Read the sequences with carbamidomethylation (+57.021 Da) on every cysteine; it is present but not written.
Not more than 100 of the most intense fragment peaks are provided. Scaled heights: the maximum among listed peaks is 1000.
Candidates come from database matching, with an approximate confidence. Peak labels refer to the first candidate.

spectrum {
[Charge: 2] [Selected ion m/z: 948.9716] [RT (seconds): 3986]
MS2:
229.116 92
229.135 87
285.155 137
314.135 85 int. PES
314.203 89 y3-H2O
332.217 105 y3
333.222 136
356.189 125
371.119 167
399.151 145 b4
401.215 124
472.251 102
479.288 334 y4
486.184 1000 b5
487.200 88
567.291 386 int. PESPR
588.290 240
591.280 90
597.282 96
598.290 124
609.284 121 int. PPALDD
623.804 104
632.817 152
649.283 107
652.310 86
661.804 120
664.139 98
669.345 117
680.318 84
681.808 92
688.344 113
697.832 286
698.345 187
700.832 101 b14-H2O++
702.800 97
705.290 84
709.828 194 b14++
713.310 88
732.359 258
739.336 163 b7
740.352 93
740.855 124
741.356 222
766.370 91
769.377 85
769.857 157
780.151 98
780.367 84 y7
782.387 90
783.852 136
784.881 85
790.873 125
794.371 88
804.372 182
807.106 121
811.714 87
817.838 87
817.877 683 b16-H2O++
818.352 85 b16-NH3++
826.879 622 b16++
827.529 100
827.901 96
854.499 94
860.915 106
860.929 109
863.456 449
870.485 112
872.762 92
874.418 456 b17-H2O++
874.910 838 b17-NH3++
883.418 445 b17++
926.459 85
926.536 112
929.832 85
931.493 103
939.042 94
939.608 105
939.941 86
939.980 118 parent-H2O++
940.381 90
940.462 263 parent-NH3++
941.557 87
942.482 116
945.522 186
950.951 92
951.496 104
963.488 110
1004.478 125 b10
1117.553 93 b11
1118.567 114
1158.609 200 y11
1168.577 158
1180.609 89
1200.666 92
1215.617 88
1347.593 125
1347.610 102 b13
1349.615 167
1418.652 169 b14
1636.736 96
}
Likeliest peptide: GDPESPRPPALDDAFSIL (almost certain)
Modifications: none
Molecular formula: C84H129N21O29
Calculated mass: 1895.9265 Da
Precursor error: +1.1 ppm
Protein's organism: Homo sapiens
Neutral mass: 1895.929 Da

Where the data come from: The specimen is from Homo sapiens. Experimental condition: strain: FreeStyle 293-F; material: cells; treatment: vehicle (DMSO); time: 10 min. Proteolysis: trypsin.